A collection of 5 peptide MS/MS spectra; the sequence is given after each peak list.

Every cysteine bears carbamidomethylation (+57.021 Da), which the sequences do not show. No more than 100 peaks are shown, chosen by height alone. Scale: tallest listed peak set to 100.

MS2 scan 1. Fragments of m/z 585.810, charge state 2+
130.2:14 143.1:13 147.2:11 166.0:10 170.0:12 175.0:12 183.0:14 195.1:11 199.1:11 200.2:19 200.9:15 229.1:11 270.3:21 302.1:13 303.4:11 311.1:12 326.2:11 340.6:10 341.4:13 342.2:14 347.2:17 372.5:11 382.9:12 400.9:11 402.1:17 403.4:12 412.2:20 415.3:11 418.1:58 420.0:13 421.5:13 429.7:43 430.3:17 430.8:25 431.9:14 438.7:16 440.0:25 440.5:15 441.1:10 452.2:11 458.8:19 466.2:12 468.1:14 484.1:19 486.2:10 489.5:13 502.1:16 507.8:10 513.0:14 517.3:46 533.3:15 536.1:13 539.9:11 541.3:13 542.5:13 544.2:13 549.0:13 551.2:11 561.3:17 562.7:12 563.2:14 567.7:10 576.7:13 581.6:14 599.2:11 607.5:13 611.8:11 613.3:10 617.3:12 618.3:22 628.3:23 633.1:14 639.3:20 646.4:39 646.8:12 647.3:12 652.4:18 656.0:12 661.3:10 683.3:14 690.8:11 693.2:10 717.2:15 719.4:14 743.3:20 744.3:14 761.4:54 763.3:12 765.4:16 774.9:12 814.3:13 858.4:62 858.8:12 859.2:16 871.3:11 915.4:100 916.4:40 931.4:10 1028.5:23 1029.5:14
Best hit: AALGPDEVAATR
Assignment confidence: firm, 99%
Could also be: n/a
Source protein: Transketolase (Tery_0450, Q119B5)
Protein positions: 270-281
Order not shown by the fragments: A10-R12
Peak identities: y9 at 915.4, y8 at 858.4, y4 at 418.1, y7 at 761.4, y5 at 517.3, y8(2+) at 429.7, y9 M+1 at 916.4, y6 at 646.4, y10 at 1028.5, y6-H2O at 628.3, y7-H2O at 743.3, y3 at 347.2, y10 M+1 at 1029.5, prec-H2O(2+) at 576.7, b2 at 143.1

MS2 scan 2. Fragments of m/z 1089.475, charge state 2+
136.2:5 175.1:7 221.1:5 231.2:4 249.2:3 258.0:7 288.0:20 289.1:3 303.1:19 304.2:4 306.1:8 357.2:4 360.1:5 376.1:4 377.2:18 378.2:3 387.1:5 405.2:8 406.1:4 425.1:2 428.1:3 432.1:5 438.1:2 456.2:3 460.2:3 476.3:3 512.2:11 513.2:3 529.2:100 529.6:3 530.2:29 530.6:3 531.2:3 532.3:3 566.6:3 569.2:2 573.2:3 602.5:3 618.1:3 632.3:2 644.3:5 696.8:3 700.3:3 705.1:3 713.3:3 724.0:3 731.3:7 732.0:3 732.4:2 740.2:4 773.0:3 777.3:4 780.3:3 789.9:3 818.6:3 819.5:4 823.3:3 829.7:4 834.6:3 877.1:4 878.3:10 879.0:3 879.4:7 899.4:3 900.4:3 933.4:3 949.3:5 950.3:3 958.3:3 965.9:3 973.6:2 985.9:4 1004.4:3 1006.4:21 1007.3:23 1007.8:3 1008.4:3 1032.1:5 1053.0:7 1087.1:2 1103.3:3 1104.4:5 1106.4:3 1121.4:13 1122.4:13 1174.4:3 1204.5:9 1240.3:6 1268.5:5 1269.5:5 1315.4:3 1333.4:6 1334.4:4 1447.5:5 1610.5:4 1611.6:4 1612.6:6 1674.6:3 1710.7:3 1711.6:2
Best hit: FTGVVYNEM[+15.9949]N[+0.9840]GAFSDPEQR
Assignment confidence: good, 90%
Could also be: n/a
Source protein: Peptidase M16C associated (Tery_1179, Q116N7)
Protein positions: 167-185
Order not shown by the fragments: F1-T2, Y6-E8, G11-A12
Peak identities: y4 at 529.2, y18-H2O(2+) or y18-NH3(2+) at 1007.3, y9 at 1006.4, b3-H2O at 288.0, y2 at 303.1, a4 at 377.2, y10 at 1121.4, y4-NH3 at 512.2, y7 at 878.3, b4 at 405.2, b3 at 306.1, y6 at 731.3, y1 at 175.1, y10-NH3 at 1104.4, y11 at 1268.5, b13 at 1447.5, y5 at 644.3, y11 M+1 at 1269.5, a2 at 221.1, y3 at 432.1, b4-H2O at 387.1, b2-H2O at 231.2, b2 at 249.2, y10-H2O at 1103.3, y6-H2O at 713.3, a5 at 476.3, y14 at 1674.6, y4-NH3 M+1 at 513.2

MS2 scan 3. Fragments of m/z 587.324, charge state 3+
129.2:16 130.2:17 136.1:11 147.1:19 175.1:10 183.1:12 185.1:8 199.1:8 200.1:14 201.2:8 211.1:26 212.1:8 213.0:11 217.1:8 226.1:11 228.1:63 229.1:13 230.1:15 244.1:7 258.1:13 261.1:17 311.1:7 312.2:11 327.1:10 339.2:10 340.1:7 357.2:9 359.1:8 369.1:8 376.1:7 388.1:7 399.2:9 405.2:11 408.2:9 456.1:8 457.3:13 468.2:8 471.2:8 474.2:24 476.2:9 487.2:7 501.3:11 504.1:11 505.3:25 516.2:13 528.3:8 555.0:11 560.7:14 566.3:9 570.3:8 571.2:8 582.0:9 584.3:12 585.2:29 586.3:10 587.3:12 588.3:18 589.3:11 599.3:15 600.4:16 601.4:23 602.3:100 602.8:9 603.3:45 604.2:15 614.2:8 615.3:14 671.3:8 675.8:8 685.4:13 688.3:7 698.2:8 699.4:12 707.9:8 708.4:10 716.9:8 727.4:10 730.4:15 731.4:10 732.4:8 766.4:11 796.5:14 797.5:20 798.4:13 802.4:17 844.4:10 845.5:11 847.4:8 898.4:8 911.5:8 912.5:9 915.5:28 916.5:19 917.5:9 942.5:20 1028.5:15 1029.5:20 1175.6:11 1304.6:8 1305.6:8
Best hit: VQVQEFLANKPPFNK via the M+1 peak
Assignment confidence: firm, 99%
Could also be: n/a
Source protein: Cyclic nucleotide-regulated ABC bacteriocin/lantibiotic exporters (Tery_1352, Q116A9)
Protein positions: 11-25
Order not shown by the fragments: V1-Q2, L7-N9
Peak identities: y5 at 602.3, b2 at 228.1, y5-NH3 at 585.2, y8 or b8 at 915.5, b2-NH3 at 211.1, y4 at 505.3, b9 at 1029.5, y1 at 147.1, y2 at 261.1, y6 at 730.4, y9 at 1028.5, a2 at 200.1, b5 at 584.3, y10 at 1175.6, y13(2+) at 766.4, y5-NH3 M+1 at 586.3, y7 or b7 at 844.4, b3 at 327.1, y3 at 408.2, b5-H2O at 566.3, y11 at 1304.6, y12(2+) at 716.9, y12-H2O(2+) at 707.9, b10-H2O(2+) at 570.3, y11 M+1 at 1305.6, y2-NH3 at 244.1, y4-H2O at 487.2

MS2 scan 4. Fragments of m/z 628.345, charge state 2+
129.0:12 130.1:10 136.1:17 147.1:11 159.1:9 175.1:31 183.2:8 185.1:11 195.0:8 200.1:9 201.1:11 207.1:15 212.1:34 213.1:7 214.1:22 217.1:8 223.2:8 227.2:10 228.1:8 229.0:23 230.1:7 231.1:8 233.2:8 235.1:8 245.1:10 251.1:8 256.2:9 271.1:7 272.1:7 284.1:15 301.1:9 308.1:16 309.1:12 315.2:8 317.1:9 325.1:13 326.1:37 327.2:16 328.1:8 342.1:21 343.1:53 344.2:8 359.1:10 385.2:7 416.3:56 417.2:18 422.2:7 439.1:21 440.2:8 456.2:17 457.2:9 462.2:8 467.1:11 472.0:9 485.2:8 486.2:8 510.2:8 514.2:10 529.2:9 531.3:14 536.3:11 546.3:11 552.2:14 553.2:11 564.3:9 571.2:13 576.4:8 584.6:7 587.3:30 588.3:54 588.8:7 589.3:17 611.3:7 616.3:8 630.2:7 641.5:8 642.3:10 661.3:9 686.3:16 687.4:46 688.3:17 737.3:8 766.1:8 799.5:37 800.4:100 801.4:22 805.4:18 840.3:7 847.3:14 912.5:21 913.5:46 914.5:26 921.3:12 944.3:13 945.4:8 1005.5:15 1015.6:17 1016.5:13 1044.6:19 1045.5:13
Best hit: NPMILVGN[+0.9840]GALR
Assignment confidence: good, 95%
Could also be: n/a
Source protein: Acetolactate synthase, large subunit (Tery_1928, Q113Z1)
Protein positions: 198-209
Order not shown by the fragments: N1-P2, A10-L11
Peak identities: y8 at 800.4, y4 at 416.3, y6 at 588.3, b3 at 343.1, y7 at 687.4, y9 at 913.5, b3-NH3 at 326.1, b2 at 212.1, y1 at 175.1, y9 M+1 at 914.5, y8 M+1 at 801.4, b4-NH3 at 439.1, y10 at 1044.6, y4 M+1 at 417.2, y7 M+1 at 688.3, b4 at 456.2, y5 at 531.3, b5-NH3 at 552.2, y10 M+1 at 1045.5, y6-NH3 or y11(2+) at 571.2, b3-H2O at 325.1, y3 at 359.1, y5-NH3 at 514.2, b4-NH3 M+1 at 440.2, b2-NH3 at 195.0, a3 at 315.2, y2-NH3 at 271.1, b8 at 840.3

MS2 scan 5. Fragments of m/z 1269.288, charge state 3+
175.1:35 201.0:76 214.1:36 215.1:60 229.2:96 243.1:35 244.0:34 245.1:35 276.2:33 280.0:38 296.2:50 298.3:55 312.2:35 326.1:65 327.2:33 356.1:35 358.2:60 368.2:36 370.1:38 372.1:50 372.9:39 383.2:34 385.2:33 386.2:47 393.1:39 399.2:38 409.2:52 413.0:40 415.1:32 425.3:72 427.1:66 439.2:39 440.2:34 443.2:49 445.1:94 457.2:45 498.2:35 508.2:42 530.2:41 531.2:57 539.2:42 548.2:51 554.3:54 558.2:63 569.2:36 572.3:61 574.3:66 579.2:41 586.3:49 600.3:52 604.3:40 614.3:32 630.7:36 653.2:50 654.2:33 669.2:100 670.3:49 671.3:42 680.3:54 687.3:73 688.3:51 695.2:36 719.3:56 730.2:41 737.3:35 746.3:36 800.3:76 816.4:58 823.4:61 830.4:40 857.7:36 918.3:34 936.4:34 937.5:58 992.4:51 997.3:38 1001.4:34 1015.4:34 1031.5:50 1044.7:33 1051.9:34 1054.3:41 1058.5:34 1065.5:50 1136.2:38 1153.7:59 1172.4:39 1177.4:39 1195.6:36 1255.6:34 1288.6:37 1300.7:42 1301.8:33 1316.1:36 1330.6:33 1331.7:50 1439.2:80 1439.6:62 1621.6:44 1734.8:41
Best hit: EIAEEDIEPSIVEAAFQQAIYQHQEIGSMYPLR via the M+1 peak
Assignment confidence: firm, 99%
Could also be: n/a
Source protein: Peptidase M16C associated (Tery_1179, Q116N7)
Protein positions: 380-412
Order not shown by the fragments: E1-I2, A3-E4, P9-F16, Q17-A19, Y21-Q22, H23-Q24, E25-I26, G27-M29, P31-L32
Peak identities: y25(2+) at 1439.2, b7 at 800.3, b6 at 687.3, y7 at 823.4, b5 at 572.3, a2 at 215.1, y4 at 548.2, y17(2+) at 1031.5, y9 at 1065.5, b4 at 443.2, y13 at 1621.6, y14 at 1734.8, b2 at 243.1, y1 at 175.1, y8 or b17(2+) at 936.4, y11 at 1330.6, y3 at 385.2

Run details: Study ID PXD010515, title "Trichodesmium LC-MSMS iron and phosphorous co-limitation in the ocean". In terms of species, the sample is from Trichodesmium erythraeum IMS101. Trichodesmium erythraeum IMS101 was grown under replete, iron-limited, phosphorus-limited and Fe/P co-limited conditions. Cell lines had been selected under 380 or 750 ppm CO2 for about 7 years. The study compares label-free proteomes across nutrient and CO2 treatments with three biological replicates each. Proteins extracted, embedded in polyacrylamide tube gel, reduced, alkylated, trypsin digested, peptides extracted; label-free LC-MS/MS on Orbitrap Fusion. Protease: trypsin. MS instrument: Orbitrap Fusion. Expect fragment mass errors of up to 0.5 m/z.